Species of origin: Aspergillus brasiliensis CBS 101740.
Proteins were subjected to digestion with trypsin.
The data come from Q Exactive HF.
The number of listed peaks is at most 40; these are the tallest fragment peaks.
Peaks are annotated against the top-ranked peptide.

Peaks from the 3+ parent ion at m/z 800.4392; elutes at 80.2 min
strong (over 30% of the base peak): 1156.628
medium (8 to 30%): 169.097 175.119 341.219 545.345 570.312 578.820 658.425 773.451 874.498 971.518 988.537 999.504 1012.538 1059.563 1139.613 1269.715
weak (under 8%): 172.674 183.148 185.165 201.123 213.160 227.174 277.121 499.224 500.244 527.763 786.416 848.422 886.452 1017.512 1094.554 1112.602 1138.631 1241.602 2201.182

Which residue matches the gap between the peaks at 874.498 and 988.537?
Observed difference: 114.039. Matching residue: asparagine (N). Residue mass: 114.043.

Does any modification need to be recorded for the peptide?
Yes, as follows: oxidation on M7.

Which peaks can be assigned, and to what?
1156.63 -> y11 | 578.82 -> y11++ | 658.43 -> y6 | 988.54 -> y9 | 341.22 -> b3 | 1139.61 -> y11-NH3 | 773.45 -> y7 | 545.35 -> y5 | 169.10 -> internal PA | 570.31 -> y11-NH3++ | 874.50 -> y8 | 175.12 -> y1 | 1269.72 -> y12 | 971.52 -> y9-NH3 | 201.12 -> internal SI | 185.17 -> a2 | 1138.63 -> y11-H2O | 227.17 -> internal IL | 1017.51 -> b10 | 213.16 -> b2 | 786.42 -> b7

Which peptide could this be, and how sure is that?
IVQLGQM[+15.9949]SGSILPANTDISGILR, very strong